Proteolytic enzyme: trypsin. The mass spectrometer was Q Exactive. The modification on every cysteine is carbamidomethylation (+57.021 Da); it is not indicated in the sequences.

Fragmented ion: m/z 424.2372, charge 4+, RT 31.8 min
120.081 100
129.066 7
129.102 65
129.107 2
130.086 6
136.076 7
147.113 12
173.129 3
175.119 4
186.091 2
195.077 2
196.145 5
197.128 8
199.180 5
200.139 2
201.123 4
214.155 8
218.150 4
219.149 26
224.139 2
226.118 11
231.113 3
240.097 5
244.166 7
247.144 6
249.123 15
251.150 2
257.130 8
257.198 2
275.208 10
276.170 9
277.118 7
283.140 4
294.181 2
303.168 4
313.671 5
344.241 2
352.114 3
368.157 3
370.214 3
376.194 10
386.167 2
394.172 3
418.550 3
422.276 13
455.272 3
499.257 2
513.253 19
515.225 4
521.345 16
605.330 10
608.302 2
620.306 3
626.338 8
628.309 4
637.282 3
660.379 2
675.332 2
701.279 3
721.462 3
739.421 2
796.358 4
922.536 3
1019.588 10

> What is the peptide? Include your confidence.
VFEGNKPSNSIVFKK
Est. probability: 99%

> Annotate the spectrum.
* 120.081 = Imm-F
* 129.102 = y(1)-H2O
* 219.149 = a(2)
* 521.345 = y(4)
* 249.123 = int. FE-CO
* 422.276 = y(3)
* 147.113 = y(1)
* 275.208 = y(2)
* 1019.588 = y(9)
* 276.170 = int. FK
* 277.118 = int. FE
* 130.086 = y(1)-NH3
* 247.144 = b(2)
* 201.123 = int. SI
* 922.536 = y(8)
* 173.129 = int. SI-CO
* 721.462 = y(6)
* 257.198 = y(2)-H2O
* 386.167 = int. PSNS

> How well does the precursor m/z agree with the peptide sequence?
Calc. m/z 424.2373, error -0.1 ppm.